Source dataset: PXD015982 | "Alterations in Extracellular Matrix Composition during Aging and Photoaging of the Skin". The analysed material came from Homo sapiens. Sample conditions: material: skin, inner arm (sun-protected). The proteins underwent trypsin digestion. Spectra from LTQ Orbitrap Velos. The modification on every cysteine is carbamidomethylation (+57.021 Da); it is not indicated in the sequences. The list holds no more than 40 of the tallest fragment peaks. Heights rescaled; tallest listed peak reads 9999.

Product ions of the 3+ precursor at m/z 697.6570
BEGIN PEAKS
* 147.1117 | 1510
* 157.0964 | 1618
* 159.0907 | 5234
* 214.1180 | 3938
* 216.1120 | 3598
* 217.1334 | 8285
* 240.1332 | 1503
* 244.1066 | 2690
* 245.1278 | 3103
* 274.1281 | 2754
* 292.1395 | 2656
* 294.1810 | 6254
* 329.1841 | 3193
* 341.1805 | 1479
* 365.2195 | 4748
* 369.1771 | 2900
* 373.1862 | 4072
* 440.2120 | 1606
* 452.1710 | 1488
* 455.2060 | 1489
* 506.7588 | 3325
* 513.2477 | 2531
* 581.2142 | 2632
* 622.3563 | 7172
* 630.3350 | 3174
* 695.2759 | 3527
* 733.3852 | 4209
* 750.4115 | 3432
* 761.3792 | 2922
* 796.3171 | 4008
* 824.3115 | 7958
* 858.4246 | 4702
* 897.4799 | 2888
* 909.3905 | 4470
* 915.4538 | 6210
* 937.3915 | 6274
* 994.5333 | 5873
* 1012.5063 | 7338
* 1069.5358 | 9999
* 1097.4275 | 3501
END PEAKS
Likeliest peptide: GWGPHCEICPFQGTVAFK
Chance of being right: 99%
Modifications: only the fixed ones
Share of listed intensity explained: 58%
Cleavages seen: 11 of 17
From protein: Fibrillin-1 (FBN1, P35555)
Location: 2370-2387
What each peak is: int(PF-CO) (217.1334), b7 (824.3115), y6 (622.3563), b8 (937.3915), y2 (294.1810), y9 (994.5333), imm(W) (159.0907), y3 (365.2195), y7-NH3 (733.3852), int(PFQ) (373.1862), a7 (796.3171), a2 (216.1120), b6 (695.2759), b9 (1097.4275), y7 (750.4115), int(PF) (245.1278), y8 (897.4799), b2 (244.1066), int(GPH) (292.1395), y1 (147.1117), int(GPHC) (452.1710)
Probably co-isolated: GVGLGPGPMGLMGPR (2+), giving b2 (157.0964), b3 (214.1180), y6 (630.3350), y7 (761.3792), y8 (858.4246), y9 (915.4538), y10 (1012.5063)